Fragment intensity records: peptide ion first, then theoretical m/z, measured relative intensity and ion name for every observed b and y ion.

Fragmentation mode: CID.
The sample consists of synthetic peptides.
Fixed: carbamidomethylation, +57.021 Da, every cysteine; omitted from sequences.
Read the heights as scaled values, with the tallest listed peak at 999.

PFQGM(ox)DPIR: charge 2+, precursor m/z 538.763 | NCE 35
[175.119, 50] "y1"
[245.128, 280] "b2"
[373.187, 230] "b3"
[385.256, 999] "y3"
[416.703, 60] "y7 2+"
[430.208, 30] "b4"
[490.237, 170] "y8 2+"
[500.283, 80] "y4"
[577.244, 30] "b5"
[647.318, 50] "y5"
[692.271, 789] "b6"
[704.340, 589] "y6"
[832.398, 729] "y7"
[902.408, 70] "b8"
[979.467, 120] "y8"

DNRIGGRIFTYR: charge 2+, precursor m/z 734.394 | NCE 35
[386.178, 11] "b3"
[541.809, 11] "y9 2+"
[586.298, 11] "y4"
[619.859, 46] "y10 2+"
[647.339, 264] "b11 2+"
[676.881, 999] "y11 2+"
[699.382, 34] "y5"
[1082.611, 23] "y9"
[1293.670, 23] "b11"

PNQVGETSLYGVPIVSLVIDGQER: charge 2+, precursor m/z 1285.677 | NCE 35
[439.230, 10] "b4"
[489.242, 110] "y4"
[604.269, 60] "y5"
[625.294, 40] "b6"
[717.353, 60] "y6"
[726.342, 20] "b7"
[813.374, 10] "b8"
[816.421, 50] "y7"
[926.458, 30] "b9"
[929.505, 40] "y8"
[1016.537, 190] "y9"
[1089.521, 50] "b10"
[1115.605, 100] "y10"
[1146.543, 40] "b11"
[1180.129, 20] "y22 2+"
[1228.690, 100] "y11"
[1245.611, 280] "b12"
[1325.742, 999] "y12"
[1424.811, 60] "y13"
[1455.748, 40] "b14"
[1481.832, 280] "y14"
[1554.816, 60] "b15"
[1644.896, 190] "y15"
[1757.980, 60] "y16"
[1845.012, 70] "y17"
[1854.001, 40] "b18"
[1946.059, 40] "y18"
[1967.085, 30] "b19"

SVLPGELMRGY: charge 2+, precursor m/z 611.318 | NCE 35
[182.081, 30] "y1"
[187.108, 40] "b2"
[239.103, 20] "y2"
[300.192, 150] "b3"
[395.204, 40] "y3"
[397.245, 10] "b4"
[461.726, 999] "y8 2+"
[492.271, 40] "b9 2+"
[518.268, 549] "y9 2+"
[520.781, 80] "b10 2+"
[526.244, 30] "y4"
[583.309, 50] "b6"
[639.328, 30] "y5"
[696.393, 20] "b7"
[825.392, 20] "y7"
[827.433, 30] "b8"
[922.445, 589] "y8"
[983.534, 50] "b9"
[1035.529, 60] "y9"
[1040.556, 110] "b10"

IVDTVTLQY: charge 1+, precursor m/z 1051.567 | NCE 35
[310.140, 50] "y2"
[328.187, 30] "b3"
[423.224, 10] "y3"
[429.234, 80] "b4"
[524.271, 170] "y4"
[528.303, 220] "b5"
[623.340, 50] "y5"
[629.350, 280] "b6"
[724.388, 999] "y6"
[742.435, 709] "b7"
[839.415, 40] "y7"
[870.493, 979] "b8"

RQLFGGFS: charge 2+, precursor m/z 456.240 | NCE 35
[253.118, 87] "y2"
[285.167, 29] "b2"
[310.140, 14] "y3"
[367.161, 101] "y4"
[398.251, 145] "b3"
[403.719, 999] "b7 2+"
[514.230, 116] "y5"
[545.319, 203] "b4"
[602.341, 72] "b5"
[627.314, 29] "y6"
[659.362, 203] "b6"
[806.431, 463] "b7"

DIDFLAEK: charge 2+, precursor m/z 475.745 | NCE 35
[229.118, 220] "b2"
[276.155, 30] "y2"
[344.145, 70] "b3"
[347.193, 50] "y3"
[418.232, 10] "y7 2+"
[460.277, 50] "y4"
[491.214, 20] "b4"
[604.298, 30] "b5"
[607.345, 120] "y5"
[675.335, 20] "b6"
[722.372, 999] "y6"
[804.377, 30] "b7"

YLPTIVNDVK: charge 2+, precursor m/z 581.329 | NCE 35
[246.181, 30] "y2"
[277.155, 120] "b2"
[443.256, 999] "y8 2+"
[475.251, 20] "y4"
[574.320, 50] "y5"
[687.404, 30] "y6"
[788.451, 10] "y7"
[885.504, 410] "y8"

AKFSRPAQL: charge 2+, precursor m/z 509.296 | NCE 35
[200.139, 200] "b2"
[260.160, 20] "y2"
[347.208, 100] "b3"
[409.730, 10] "y7 2+"
[428.250, 150] "y4"
[434.240, 20] "b4"
[443.748, 490] "b8 2+"
[473.777, 170] "y8 2+"
[584.352, 50] "y5"
[590.341, 210] "b5"
[671.383, 330] "y6"
[687.394, 40] "b6"
[758.431, 60] "b7"
[818.452, 999] "y7"
[886.489, 20] "b8"